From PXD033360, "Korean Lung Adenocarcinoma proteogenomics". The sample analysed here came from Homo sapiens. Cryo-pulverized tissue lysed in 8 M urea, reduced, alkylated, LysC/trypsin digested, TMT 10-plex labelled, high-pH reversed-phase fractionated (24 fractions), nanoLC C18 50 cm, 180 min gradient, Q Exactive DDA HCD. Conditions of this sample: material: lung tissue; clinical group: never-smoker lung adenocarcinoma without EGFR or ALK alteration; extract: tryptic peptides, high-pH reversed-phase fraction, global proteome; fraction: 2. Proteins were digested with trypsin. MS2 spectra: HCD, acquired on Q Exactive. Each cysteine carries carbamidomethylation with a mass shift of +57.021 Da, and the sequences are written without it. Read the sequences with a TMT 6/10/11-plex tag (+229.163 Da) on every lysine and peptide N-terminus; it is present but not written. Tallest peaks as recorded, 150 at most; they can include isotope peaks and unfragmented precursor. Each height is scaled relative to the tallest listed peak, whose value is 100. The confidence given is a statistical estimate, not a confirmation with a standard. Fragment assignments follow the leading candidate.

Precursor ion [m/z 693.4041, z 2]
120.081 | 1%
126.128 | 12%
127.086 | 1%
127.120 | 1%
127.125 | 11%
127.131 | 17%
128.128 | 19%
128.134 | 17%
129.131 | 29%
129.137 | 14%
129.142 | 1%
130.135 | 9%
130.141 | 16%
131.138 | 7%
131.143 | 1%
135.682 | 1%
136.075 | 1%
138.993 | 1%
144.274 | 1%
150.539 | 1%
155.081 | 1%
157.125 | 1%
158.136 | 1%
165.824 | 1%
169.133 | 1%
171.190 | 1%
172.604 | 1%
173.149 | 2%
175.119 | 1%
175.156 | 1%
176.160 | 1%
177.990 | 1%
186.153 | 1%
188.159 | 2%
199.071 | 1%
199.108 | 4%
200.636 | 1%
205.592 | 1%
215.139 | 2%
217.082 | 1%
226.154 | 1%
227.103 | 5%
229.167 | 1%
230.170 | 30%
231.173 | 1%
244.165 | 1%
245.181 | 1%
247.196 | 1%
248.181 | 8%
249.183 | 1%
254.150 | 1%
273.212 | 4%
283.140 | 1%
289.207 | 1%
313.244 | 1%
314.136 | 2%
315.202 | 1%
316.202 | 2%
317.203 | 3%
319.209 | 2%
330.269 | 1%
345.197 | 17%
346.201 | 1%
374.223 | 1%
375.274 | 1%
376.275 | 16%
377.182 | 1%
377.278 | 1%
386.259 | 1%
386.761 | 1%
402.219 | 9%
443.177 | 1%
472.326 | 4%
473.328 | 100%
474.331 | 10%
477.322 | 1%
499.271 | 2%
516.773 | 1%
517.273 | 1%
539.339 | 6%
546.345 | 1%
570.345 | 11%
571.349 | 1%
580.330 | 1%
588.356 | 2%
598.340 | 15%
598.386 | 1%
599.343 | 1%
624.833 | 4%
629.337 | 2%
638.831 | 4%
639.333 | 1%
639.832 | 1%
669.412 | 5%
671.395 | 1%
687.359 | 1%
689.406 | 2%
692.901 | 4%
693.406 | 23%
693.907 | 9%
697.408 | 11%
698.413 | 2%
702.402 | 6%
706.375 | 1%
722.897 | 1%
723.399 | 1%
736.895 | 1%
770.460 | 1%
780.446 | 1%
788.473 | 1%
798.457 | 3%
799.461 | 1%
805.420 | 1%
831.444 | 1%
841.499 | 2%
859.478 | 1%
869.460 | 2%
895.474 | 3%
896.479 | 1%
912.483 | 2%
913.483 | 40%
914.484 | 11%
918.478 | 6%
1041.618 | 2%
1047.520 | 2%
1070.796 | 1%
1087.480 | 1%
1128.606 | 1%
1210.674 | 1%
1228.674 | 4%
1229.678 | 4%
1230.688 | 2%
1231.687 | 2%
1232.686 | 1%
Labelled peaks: 376.275 (y1 +K), 473.328 (y2 +P), 588.356 (y3 +D), 689.406 (y4 +T), 788.473 (y5 +V), 1041.618 (y8 +GPV), 345.197 (b1 +D), 402.219 (b2 +G), 499.271 (b3 +P), 598.340 (b4 +V), 697.408 (b5 +V), 798.457 (b6 +T), 913.483 (b7 +D), 570.345 (y3-H2O), 671.395 (y4-H2O), 770.460 (y5-H2O), 580.330 (b4-H2O), 780.446 (b6-H2O), 895.474 (b7-H2O), 317.203 (a1), 374.223 (a2), 669.412 (a5), 693.406 (parent^2+), 127.086 (internal-GP-CO), 155.081 (internal-GP), 199.071 (internal-TD-H2O), 217.082 (internal-TD), 254.150 (internal-GPV), 314.136 (internal-TDP), 230.170 (tag ion), 126.128 (reporter), 127.120 (reporter), 127.125 (reporter), 127.131 (reporter), 128.128 (reporter), 128.134 (reporter), 129.131 (reporter), 129.137 (reporter), 129.142 (reporter), 130.135 (reporter), 130.141 (reporter), 131.138 (reporter), 131.143 (reporter), 231.173 (tag ion 13C), 346.201 (b1 13C), 377.278 (y1 13C), 474.331 (y2 13C), 571.349 (y3-H2O 13C), 599.343 (b4 13C), 693.907 (parent^2+ 13C), 698.413 (b5 13C), 799.461 (b6 13C), 896.479 (b7-H2O 13C), 914.484 (b7 13C)
Plausible peptides: {"DGPVVTDPK": 0.99}
Modified residues: only the fixed ones; Chemical formula: C56[13C]8H106N12[15N]2O19; Precursor error: -2.3 ppm; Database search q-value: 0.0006; Protein match: Rho GDP-dissociation inhibitor 2 (ARHGDIB, P52566); Protein positions: 55-63; Precursor neutral mass: 1384.794 Da; Termini: one end was not made by the enzyme; Order not shown by the fragments: none